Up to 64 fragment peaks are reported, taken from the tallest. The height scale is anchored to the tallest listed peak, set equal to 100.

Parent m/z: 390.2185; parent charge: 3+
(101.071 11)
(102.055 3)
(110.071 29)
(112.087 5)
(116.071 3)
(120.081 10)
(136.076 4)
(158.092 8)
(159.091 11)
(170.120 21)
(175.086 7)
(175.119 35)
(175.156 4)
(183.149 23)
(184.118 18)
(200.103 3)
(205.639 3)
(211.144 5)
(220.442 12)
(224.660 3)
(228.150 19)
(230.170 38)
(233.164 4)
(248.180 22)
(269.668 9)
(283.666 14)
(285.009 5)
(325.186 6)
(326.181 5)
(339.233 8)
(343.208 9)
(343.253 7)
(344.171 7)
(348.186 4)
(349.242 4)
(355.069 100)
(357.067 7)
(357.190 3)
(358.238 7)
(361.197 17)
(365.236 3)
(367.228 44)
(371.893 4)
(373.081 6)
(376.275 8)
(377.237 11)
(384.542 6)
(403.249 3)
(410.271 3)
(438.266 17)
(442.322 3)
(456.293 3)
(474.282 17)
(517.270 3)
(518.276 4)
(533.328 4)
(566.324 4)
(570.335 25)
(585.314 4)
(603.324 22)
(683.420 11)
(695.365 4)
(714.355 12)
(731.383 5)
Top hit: [+229.1629]-HAQELWR
Confidence in the match: confident
PTMs: a TMT 6/10/11-plex tag on the N-terminus
Monoisotopic mass: 1167.6352 Da
Precursor mass error: -1.3 ppm
Bonds covered: 6 of 6
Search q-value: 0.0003
Source protein: 4Fe-4S dicluster domain-containing protein (DQK91_16385, A0A6P1ZD44)
Position in protein: 59-65
Protein's organism: Oceanidesulfovibrio marinus
Neutral mass: 1167.634 Da
Order not fixed by the main ion series: none
Ion assignments:
* 175.119 = y1
* 361.197 = y2
* 474.282 = y3
* 603.324 = y4
* 731.383 = y5
* 367.228 = b1
* 184.118 = b1^2+
* 438.266 = b2
* 566.324 = b3
* 283.666 = b3^2+
* 695.365 = b4
* 348.186 = b4^2+
* 158.092 = y1-17
* 344.171 = y2-17
* 585.314 = y4-18
* 714.355 = y5-17
* 357.190 = y5-18^2+
* 339.233 = a1
* 410.271 = a2
* 384.542 = parent-17^3+
* 101.071 = immonium Q
* 102.055 = immonium E
* 110.071 = immonium H
* 112.087 = immonium R-17
* 159.091 = immonium W
* 230.170 = tag ion

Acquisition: Sampled organism(s): Oceanidesulfovibrio marinus. Sample details: run type: fraction series; strain: CS1; material: cells. Protease for the digest: trypsin. Which instrument and fragmentation? Q Exactive Plus and HCD.